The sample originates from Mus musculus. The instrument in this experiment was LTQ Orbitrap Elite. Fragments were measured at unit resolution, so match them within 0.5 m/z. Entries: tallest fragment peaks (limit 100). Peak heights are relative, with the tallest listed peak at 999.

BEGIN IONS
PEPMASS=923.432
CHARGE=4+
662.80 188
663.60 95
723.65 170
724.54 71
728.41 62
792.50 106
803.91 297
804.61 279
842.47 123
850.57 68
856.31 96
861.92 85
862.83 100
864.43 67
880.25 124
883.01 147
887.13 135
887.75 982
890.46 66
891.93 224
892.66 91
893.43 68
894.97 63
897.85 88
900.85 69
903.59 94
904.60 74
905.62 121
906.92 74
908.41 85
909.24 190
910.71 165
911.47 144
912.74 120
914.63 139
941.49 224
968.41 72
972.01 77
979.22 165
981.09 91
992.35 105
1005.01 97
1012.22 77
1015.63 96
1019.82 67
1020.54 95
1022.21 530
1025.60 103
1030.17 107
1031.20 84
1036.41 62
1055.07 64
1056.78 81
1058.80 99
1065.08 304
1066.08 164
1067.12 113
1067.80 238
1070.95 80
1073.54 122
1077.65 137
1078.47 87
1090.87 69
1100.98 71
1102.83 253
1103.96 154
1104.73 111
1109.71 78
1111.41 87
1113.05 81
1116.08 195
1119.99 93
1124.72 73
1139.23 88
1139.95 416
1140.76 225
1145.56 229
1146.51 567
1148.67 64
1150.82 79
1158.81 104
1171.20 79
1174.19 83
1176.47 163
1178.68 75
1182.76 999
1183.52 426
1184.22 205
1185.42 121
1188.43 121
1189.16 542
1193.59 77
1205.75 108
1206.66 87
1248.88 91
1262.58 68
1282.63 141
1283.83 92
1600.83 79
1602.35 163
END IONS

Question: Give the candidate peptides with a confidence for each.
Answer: {"KQELEEIC(cam)HDLEARVEEEEERC(cam)QYLQAEK": "almost certain, 98%"}

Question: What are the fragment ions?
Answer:
y21+++: 887.75
y24+++: 1022.21
y25+++: 1065.08
b19++: 1184.22
b10+: 1282.63
b20++: 1248.88
y20++: 1262.58
b17++: 1055.07
y18++: 1148.67

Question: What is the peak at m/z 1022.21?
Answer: The peak at m/z 1022.21 is the ion y24+++, which here means the last 24 residues (EICHDLEARVEEEEERCQYLQAEK), charge 3+.

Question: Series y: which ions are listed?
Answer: y18, y20, y21, y24 and y25.

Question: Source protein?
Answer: Myosin-9 (Myh9, Q8VDD5), residues 910 to 938.

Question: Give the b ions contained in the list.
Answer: b10, b17, b19 and b20.